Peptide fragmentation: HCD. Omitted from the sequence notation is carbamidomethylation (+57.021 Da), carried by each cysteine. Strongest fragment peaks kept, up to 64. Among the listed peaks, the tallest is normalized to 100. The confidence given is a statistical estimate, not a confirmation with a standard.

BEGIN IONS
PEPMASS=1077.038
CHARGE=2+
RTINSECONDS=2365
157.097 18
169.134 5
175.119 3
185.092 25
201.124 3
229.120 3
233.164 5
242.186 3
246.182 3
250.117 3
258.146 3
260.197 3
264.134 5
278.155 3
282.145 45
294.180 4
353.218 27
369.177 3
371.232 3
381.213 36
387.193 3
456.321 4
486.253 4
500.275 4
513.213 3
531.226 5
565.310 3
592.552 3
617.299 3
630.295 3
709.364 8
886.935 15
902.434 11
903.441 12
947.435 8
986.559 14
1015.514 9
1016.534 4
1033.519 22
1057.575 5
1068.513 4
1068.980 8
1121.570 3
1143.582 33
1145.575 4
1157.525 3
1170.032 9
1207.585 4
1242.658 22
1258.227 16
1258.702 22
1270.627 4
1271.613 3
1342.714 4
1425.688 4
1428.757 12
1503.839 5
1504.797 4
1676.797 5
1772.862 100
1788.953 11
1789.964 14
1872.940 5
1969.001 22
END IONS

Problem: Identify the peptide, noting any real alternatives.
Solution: SPPVPSCSVVGAISSYYVQR
Assignment confidence: near certain
Next best: -

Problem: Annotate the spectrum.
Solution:
175.119: y1
565.310: y4
902.434: y7
1015.514: y8
1143.582: y10
1242.658: y11
1428.757: y13
1772.862: y16
886.935: y16++
1969.001: y18
1033.519: y19++
185.092: b2
282.145: b3
381.213: b4
1425.688: b15
264.134: b3-H2O
157.097: a2
353.218: a4
1068.513: parent-NH3++
201.124: IS internal
294.180: PPV internal
531.226: PSCSV internal
630.295: PSCSVV internal
903.441: y7 13C

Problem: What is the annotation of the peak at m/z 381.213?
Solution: The peak at m/z 381.213 belongs to b4, i.e. the first 4 residues (SPPV), charge 1+.

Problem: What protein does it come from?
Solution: Xylulose kinase (XYLB, O75191), residues 246 to 265.

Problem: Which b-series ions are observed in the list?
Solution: b2, b3, b4 and b15.

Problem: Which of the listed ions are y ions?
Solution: y1, y4, y7, y8, y10, y11, y13, y16, y18 and y19.